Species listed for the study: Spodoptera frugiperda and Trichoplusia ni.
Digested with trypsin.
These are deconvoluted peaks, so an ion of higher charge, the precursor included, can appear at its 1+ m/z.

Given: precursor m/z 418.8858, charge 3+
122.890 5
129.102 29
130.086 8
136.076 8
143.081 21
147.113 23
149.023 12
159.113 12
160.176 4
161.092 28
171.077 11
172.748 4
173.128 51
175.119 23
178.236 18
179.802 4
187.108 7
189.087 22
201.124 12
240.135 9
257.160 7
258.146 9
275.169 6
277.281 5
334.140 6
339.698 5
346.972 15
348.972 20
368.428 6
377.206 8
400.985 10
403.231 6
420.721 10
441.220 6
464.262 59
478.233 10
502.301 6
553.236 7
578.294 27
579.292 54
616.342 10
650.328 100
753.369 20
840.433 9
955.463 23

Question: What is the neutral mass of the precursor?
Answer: 1253.636 Da [(m/z − 1.00728) × 3].

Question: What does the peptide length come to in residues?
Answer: Peptide length = 11 residues.

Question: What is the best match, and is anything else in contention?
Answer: VSLDSHNVQQK
Conf.: 99%

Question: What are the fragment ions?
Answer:
| m/z | ion |
|---|---|
| 129.102 | y1-H2O+ |
| 130.086 | y1-NH3+ |
| 147.113 | y1+ |
| 159.113 | a2+ |
| 187.108 | b2+ |
| 257.160 | y2-H2O+ |
| 258.146 | y2-NH3+ |
| 275.169 | y2+ |
| 377.206 | y6++ |
| 403.231 | y3+ |
| 420.721 | y7++ |
| 478.233 | y8++ |
| 502.301 | y4+ |
| 578.294 | y10++ |
| 616.342 | y5+ |
| 840.433 | y7+ |
| 955.463 | y8+ |